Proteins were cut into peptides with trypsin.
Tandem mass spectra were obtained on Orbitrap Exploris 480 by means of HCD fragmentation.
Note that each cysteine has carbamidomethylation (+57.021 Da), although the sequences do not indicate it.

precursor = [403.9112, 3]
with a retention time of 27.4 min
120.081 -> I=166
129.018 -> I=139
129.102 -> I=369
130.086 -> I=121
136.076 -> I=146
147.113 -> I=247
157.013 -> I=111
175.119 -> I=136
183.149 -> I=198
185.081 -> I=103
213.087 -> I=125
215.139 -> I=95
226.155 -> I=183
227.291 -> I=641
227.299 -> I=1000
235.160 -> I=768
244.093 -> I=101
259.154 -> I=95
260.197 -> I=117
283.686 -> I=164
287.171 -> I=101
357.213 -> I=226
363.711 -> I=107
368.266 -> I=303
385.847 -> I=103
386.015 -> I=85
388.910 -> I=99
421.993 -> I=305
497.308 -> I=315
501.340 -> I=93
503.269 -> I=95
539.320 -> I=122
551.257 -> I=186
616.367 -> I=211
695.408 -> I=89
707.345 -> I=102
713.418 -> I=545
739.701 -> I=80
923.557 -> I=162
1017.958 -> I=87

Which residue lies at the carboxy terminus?
The residue is lysine (K).

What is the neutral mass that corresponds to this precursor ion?
Neutral mass = 3 × (m/z − 1.00728) = 1208.712 Da.

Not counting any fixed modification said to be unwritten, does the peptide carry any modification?
The answer is no.

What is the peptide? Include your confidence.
{"TGKPIPDQLLK": "99%"}

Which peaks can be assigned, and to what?
  147.113 y(1) +K
  260.197 y(2) +L
  501.340 y(4) +QL
  616.367 y(5) +D
  713.418 y(6) +P
  357.213 y(6)++
  923.557 y(8) +PI
  287.171 b(3) +TGK
  497.308 b(5) +PI
  129.102 y(1)-H2O
  130.086 y(1)-NH3
  695.408 y(6)-H2O

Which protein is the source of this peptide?
3-hydroxyanthranilate 3,4-dioxygenase (HAAO, P46952), residues 156 to 166.

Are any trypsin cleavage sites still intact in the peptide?
No, none.

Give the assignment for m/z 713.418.
m/z 713.418 is labelled y(6), which refers to the last 6 residues (PDQLLK), charge 1+.